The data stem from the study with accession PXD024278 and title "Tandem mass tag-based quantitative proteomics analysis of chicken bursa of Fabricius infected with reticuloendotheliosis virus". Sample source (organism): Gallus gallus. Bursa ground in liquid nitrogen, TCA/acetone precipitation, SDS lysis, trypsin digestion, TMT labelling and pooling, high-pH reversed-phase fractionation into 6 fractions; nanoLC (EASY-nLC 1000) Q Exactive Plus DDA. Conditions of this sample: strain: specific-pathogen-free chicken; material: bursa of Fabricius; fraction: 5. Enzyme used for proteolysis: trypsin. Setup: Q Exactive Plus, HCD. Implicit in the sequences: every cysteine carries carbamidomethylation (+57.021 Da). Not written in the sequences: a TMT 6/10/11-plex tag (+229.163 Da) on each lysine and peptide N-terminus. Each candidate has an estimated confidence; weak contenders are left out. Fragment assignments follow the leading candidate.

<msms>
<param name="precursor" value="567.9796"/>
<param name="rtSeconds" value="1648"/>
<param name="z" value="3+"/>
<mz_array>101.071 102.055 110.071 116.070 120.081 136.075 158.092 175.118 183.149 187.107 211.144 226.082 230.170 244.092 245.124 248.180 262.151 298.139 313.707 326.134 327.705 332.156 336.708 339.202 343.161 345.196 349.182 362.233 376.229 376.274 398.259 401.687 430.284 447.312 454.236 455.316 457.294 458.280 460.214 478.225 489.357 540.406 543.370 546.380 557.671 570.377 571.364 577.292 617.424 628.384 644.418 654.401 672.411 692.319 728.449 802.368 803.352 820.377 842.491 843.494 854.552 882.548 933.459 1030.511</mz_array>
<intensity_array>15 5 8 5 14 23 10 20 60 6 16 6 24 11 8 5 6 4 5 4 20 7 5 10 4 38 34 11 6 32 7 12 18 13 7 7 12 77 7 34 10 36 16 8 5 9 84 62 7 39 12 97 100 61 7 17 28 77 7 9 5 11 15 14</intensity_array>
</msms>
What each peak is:
175.12	y1
262.15	y2
349.18	y3
478.23	y4
577.29	y5
692.32	y6
820.38	y7
933.46	y8
1030.51	y9
345.20	b1
458.28	b2
571.36	b3
672.41	b4
882.55	b6
158.09	y1-NH3
245.12	y2-NH3
332.16	y3-NH3
460.21	y4-H2O
802.37	y7-H2O
803.35	y7-NH3
401.69	y7-H2O²⁺
654.40	b4-H2O
430.28	a2
543.37	a3
644.42	a4
854.55	a6
183.15	internal-PI-CO
211.14	internal-PI
244.09	internal-QD
339.20	internal-PIQ
343.16	internal-QDV
101.07	imm. Q
102.06	imm. E
230.17	whole tag
Peptide candidates:
#1 DLLTPIQDVESSR, 99%
Molecular formula: C70[13C]4H125N18[15N]O26
Monoisotopic mass: 1700.9148 Da
Precursor mass error: +1.3 ppm
Explained intensity: 75%
Bonds covered: 12 of 12
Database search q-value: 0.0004
Source protein: Lysine-specific demethylase 3A (KDM3A, Q5ZIX8)
Protein positions: 140-152
Organism: Gallus gallus
Order not fixed by the main ion series: none